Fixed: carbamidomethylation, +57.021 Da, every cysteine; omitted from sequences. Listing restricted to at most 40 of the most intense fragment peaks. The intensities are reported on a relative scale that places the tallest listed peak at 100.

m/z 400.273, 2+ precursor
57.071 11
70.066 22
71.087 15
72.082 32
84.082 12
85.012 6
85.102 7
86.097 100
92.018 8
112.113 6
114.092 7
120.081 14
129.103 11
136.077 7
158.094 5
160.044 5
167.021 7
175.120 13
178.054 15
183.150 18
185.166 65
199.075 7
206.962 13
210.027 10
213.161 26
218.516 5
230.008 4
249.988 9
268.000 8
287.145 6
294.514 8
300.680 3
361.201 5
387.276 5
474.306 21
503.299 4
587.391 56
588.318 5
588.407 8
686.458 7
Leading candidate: LVLSLVR (prob. 98%)
Modifications: none | Calculated monoisotopic mass: 798.5327 Da | Explained intensity: 55% | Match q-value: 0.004 | Measured neutral mass: 798.531 Da | Residues whose order the peaks leave open: L5-V6
Identified fragments:
86.097  imm(L/I)
185.166  a2
587.391  y5
72.082  imm(V)
213.161  b2
474.306  y4
175.120  y1
686.458  y6
387.276  y3
158.094  y1-NH3

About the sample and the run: Digestion was done with trypsin. Data were collected on Q Exactive.